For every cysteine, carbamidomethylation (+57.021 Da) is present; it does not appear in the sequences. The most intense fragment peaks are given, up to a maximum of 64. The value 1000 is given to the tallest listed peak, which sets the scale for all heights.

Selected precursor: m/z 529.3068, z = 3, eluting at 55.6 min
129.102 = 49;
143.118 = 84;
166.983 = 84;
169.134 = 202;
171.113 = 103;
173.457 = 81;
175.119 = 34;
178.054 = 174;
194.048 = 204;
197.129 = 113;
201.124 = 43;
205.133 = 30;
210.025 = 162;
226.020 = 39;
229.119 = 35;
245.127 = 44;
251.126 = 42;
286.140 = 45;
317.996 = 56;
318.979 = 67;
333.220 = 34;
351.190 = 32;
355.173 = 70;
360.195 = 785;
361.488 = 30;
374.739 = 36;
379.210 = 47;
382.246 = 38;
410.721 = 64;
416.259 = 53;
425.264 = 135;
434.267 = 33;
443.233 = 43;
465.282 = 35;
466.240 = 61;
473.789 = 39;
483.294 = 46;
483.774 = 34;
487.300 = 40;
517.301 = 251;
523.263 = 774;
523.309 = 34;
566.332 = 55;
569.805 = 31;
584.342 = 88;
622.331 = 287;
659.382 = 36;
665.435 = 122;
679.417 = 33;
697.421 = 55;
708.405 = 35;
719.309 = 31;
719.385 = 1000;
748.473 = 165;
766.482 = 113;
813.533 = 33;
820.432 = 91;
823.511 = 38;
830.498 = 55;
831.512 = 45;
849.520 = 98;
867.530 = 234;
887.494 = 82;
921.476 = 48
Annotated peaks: 175.12 -> y1 | 379.21 -> y3 | 466.24 -> y4 | 523.26 -> y5 | 622.33 -> y6 | 719.39 -> y7 | 360.20 -> y7++ | 820.43 -> y8 | 410.72 -> y8++ | 921.48 -> y9 | 708.41 -> y14++ | 171.11 -> b2 | 665.44 -> b7 | 333.22 -> b7++ | 766.48 -> b8 | 867.53 -> b9 | 434.27 -> b9++ | 351.19 -> y7-H2O++ | 748.47 -> b8-H2O | 374.74 -> b8-H2O++ | 849.52 -> b9-H2O | 425.26 -> b9-H2O++ | 473.79 -> b10-H2O++ | 143.12 -> a2 | 523.31 -> precursor-H2O+++ | 169.13 -> internal PV-CO | 197.13 -> internal PV | 201.12 -> internal VT | 382.25 -> internal KGPV
Best candidate: VAIKGPVTTPVGSGFR (confident)
Modified residues: none
Chemical formula: C72H120N20O20
Theoretical neutral mass: 1584.8988 Da
Explained intensity: 68%
Bond coverage: 9 of 15
Protein: Isocitrate dehydrogenase (cbdbA408, A0A916KLY3)
Taxon: Dehalococcoides mccartyi
Neutral mass: 1584.899 Da
Order not fixed by the main ion series: V1-A2, I3-V7, G14-F15

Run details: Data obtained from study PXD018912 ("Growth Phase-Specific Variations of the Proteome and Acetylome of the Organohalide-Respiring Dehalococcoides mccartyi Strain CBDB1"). Species sampled: Dehalococcoides mccartyi CBDB1. The digestion used trypsin.